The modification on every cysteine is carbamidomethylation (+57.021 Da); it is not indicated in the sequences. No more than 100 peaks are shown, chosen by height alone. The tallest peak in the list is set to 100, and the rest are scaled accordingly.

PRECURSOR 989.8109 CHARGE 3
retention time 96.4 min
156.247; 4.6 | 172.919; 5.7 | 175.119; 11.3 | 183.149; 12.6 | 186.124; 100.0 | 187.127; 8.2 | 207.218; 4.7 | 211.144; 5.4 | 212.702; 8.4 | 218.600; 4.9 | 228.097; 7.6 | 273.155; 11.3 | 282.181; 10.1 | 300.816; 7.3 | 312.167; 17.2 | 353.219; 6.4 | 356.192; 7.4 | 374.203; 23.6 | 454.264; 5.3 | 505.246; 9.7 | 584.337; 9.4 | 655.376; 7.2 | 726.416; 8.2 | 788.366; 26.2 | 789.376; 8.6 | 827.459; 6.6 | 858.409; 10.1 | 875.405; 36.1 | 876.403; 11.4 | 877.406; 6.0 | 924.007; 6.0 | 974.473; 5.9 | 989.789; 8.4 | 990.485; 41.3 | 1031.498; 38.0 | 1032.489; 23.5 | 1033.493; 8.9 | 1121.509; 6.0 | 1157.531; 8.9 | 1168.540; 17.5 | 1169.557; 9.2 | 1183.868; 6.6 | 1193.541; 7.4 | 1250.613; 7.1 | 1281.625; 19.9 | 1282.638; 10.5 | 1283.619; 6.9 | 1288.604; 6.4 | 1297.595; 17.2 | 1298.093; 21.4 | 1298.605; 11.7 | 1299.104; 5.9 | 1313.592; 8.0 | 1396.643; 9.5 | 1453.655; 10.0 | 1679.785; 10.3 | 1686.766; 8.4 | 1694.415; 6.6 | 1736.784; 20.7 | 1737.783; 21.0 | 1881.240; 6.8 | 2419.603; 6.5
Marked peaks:
175.119,y1
505.246,y4
788.366,y7
875.405,y8
974.473,y9
1031.498,y10
1168.540,y11
1281.625,y12
1396.643,y13
1453.655,y14
1679.785,y16
1736.784,y17
1121.509,y21 2+
1297.595,y25 2+
374.203,b4
584.337,b6
655.376,b7
726.416,b8
827.459,b9
1686.766,b17
1288.604,y25-H2O 2+
228.097,b3-H2O
356.192,b4-H2O
183.149,PI-CO internal
186.124,GK internal
211.144,PI internal
273.155,SGK internal
282.181,PIA internal
353.219,PIAA internal
454.264,PIAAT internal
187.127,GK internal isotope
789.376,y7 isotope
876.403,y8 isotope
877.406,y8 2nd isotope
1282.638,y12 isotope
1298.093,y25 2+ isotope
1298.605,y25 2+ 2nd isotope
1299.104,y25 2+ 3rd isotope
1737.783,y17 isotope
Proposed peptide: TSGKPIAATMCIGPEGDLHGVSPGECAVR - 0.99
Explained intensity: 72%; Backbone bonds with an ion: 17 of 28; Measured neutral mass: 2966.411 Da; Stretches of unproven order: T1-K4, P5-I6, M10-I12, P14-E15, P23-E25, C26-V28

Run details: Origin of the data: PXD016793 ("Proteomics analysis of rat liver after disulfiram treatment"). The sample was sourced from Rattus norvegicus. Recorded for this sample: strain: Sprague-Dawley; material: liver; treatment: none (standard diet alone); dose: 0 mg/kg body weight; medium: standard diet; time: 12 weeks. The proteins underwent trypsin digestion. Instrument: Q Exactive (fragmentation by HCD).